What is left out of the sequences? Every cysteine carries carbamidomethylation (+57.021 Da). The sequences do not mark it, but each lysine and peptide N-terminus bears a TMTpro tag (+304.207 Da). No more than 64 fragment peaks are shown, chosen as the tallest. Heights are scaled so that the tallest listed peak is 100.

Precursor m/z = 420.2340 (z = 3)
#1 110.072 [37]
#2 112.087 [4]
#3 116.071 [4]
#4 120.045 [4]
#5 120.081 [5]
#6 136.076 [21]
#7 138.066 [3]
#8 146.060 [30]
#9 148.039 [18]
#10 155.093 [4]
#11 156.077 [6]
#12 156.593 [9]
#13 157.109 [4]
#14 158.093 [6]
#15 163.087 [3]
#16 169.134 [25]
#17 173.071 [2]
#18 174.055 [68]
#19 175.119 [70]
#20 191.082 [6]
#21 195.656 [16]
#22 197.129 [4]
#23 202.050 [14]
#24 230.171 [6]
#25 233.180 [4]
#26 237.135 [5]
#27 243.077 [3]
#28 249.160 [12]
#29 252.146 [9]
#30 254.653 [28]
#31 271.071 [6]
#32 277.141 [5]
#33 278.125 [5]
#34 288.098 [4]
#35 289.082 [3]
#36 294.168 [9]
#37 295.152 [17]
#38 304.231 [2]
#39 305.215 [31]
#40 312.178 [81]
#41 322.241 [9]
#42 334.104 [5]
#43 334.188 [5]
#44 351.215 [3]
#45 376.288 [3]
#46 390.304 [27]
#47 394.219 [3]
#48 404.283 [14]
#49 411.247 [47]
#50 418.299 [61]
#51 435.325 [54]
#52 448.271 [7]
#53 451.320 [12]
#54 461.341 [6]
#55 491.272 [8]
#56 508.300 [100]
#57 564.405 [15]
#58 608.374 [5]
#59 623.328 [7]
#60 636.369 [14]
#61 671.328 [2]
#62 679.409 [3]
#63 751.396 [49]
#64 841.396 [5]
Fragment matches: 508.300 is y4+ | 312.178 is y2+ | 175.119 is y1+ | 418.299 is b1+ | 751.396 is b3+ | 411.247 is y3+ | 110.072 is Imm-H | 305.215 is intact tag | 254.653 is y4++ | 390.304 is a1+ | 169.134 is PV-CO internal | 295.152 is y2-NH3+ | 636.369 is b2+ | 294.168 is y2-H2O+ | 156.593 is y2++ | 491.272 is y4-NH3+ | 623.328 is y5+ | 158.093 is y1-NH3+ | 841.396 is y6+ | 237.135 is VH internal | 334.104 is W[+31.9898]D internal | 608.374 is a2+ | 334.188 is PVH internal | 112.087 is Imm-R-NH3 | 197.129 is PV internal | 157.109 is y1-H2O+ | 394.219 is y3-NH3+
Likeliest peptide: IW[+31.9898]DPVHR (probable, 90%)
Mods: dioxidation on W2 | Chemical formula: C51[13C]7H88N14[15N]2O15 | Monoisotopic mass: 1257.6791 Da | Error: +0.9 ppm | Intensity explained: 63% | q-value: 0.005 | Protein: Tripeptidyl-peptidase 2 (TPP2, P29144) | Position in protein: 137-143 | Organism: Homo sapiens | Stretches of unproven order: none

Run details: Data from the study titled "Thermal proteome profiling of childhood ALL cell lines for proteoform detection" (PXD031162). Taxonomy: Homo sapiens. Conditions of this sample: material: cells; health: childhood B cell precursor acute lymphoblastic leukemia; extract: soluble protein after heat treatment; fraction: 55. Proteins were proteolysed with trypsin. Setup: Q Exactive HF, HCD.